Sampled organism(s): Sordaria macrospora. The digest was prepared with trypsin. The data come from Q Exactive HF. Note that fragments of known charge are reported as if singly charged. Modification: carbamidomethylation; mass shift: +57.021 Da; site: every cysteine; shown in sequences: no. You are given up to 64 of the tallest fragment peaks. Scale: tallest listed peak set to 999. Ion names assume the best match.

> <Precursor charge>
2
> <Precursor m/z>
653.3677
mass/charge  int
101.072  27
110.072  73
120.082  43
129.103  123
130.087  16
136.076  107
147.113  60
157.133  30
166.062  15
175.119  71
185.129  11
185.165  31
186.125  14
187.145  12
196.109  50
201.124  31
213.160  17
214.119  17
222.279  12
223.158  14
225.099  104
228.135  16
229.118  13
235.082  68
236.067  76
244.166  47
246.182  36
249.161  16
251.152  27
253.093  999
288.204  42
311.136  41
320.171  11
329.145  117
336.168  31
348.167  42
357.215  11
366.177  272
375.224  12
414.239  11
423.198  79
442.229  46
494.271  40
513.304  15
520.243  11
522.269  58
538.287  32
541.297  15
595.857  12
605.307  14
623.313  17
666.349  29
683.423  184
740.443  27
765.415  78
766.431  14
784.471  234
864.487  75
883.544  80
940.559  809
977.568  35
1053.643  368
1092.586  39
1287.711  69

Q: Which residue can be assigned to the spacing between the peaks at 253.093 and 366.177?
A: The observed gap, 113.084, agrees with the residue mass of leucine or isoleucine (L/I), 113.084.

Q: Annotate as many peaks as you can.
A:
253.093	b2
940.559	y9
1053.643	y10
366.177	b3
784.471	y7
683.423	y6
225.099	a2
883.544	y8
423.198	b4
110.072	imm(H)
175.119	y1
235.082	b2-H2O
522.269	b5
348.167	b3-H2O
288.204	y2
494.271	a5
201.124	int. VT
157.133	int. LA-CO
251.152	int. HI
623.313	b6
228.135	int. NL
223.158	int. HI-CO
605.307	b6-H2O
595.857	y11(2+)
185.129	int. LA

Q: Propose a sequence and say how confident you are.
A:
* DHIGVTPLANLR | almost certain

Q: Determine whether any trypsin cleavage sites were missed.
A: None.

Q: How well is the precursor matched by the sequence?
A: The calculated value is m/z 653.3673, and the resulting error is +0.6 ppm.